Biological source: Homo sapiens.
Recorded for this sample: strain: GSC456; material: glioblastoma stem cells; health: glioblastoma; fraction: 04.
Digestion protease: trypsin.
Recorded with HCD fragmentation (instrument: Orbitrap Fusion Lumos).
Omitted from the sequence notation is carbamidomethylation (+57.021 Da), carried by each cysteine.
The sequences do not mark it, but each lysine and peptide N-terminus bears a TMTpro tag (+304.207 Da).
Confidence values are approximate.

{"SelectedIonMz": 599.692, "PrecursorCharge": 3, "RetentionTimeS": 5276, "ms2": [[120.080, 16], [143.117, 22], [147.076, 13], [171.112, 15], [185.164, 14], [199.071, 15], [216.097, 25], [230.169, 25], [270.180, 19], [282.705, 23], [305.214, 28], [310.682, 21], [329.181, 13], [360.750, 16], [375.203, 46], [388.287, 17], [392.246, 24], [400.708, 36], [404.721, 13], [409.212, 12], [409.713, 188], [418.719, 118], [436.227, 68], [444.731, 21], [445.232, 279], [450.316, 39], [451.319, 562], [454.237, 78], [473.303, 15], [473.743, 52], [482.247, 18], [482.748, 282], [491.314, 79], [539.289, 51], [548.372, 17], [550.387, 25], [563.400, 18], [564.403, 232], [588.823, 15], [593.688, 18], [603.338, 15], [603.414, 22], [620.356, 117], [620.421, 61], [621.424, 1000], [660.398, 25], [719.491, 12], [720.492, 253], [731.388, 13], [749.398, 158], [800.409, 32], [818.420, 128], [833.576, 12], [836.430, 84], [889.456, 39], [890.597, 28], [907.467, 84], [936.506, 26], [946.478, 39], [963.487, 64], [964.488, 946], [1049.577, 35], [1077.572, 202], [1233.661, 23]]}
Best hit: SVEESAGLVGLK
Match probability: 99%
Modified residues: only the fixed ones
Theoretical neutral mass: 1796.0541 Da
Bond coverage: 11 of 11
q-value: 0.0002
Protein match: Protein FMC1 homolog (FMC1, Q96HJ9)
Species: Homo sapiens
Residues whose order the peaks leave open: none
Fragment matches: 621.42 -> y3, 964.49 -> b7, 451.32 -> y1, 720.49 -> y4, 564.40 -> y2, 1077.57 -> b8, 749.40 -> b4, 818.42 -> b5-H2O, 620.36 -> b3, 836.43 -> b5, 907.47 -> b6, 491.31 -> b2, 889.46 -> b6-H2O, 946.48 -> b7-H2O, 1049.58 -> a8, 305.21 -> whole tag, 890.60 -> y6, 216.10 -> internal SAG, 392.25 -> b1, 282.71 -> y2++, 1233.66 -> b10, 603.41 -> y3-H2O, 143.12 -> internal GL-CO, 270.18 -> internal GLV, 593.69 -> prec-H2O+++, 360.75 -> y4++, 171.11 -> internal GL, 473.30 -> b2-H2O, 329.18 -> internal SAGL, 731.39 -> b4-H2O, 833.58 -> y5